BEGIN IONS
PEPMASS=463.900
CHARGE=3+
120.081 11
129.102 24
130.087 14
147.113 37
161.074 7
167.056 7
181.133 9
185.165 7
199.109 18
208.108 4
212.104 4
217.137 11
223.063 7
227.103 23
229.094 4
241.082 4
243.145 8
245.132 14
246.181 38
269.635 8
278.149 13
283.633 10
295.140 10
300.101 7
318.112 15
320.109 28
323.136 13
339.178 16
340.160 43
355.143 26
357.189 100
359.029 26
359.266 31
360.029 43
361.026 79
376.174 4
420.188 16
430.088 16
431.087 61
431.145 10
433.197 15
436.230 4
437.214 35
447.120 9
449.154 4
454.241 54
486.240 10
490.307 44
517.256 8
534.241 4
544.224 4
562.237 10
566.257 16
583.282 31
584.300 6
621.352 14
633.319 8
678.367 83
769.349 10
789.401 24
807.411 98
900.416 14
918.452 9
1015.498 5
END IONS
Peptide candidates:
- KNNPEEGMMLVK, probability 99%
Mods: none; Chemical formula: C58H100N16O19S2; Explained intensity: 67%; Bond coverage: 10 of 11; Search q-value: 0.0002; Measured neutral mass: 1388.678 Da
Fragment ions: 147.113 (y1 +K), 246.181 (y2 +V), 359.266 (y3 +L), 490.307 (y4 +M), 621.352 (y5 +M), 678.367 (y6 +G), 807.411 (y7 +E), 517.256 (y9^2 +PE), 243.145 (b2 +KN), 357.189 (b3 +N), 454.241 (b4 +P), 583.282 (b5 +E), 769.349 (b7 +EG), 129.102 (y1-18), 130.087 (y1-17), 789.401 (y7-18), 918.452 (y8-18), 1015.498 (y9-18), 339.178 (b3-18), 340.160 (b3-17), 436.230 (b4-18), 437.214 (b4-17), 566.257 (b5-17), 283.633 (b5-17^2), 376.174 (b7-18^2), 199.109 (int(PE-28)), 212.104 (int(NP)), 217.137 (int(ML-28)), 227.103 (int(PE)), 229.094 (int(NN)), 245.132 (int(ML)), 300.101 (int(EGM-18)), 318.112 (int(EGM)), 320.109 (int(GMM)), 433.197 (int(GMML)), 449.154 (int(EGMM))

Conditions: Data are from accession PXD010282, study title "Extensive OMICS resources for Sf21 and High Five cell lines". The study covers Spodoptera frugiperda and Trichoplusia ni. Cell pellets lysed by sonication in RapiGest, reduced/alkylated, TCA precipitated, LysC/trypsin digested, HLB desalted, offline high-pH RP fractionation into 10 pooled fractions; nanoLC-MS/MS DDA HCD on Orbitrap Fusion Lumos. Conditions of this sample: strain: High Five; material: cells; extract: tryptic peptides, high pH reversed-phase prefractionated; method: MaxQuant Andromeda peak list, HCD FTMS. The peptides result from digestion with trypsin. Fragments with a clear isotope pattern were recalculated as singly charged ions.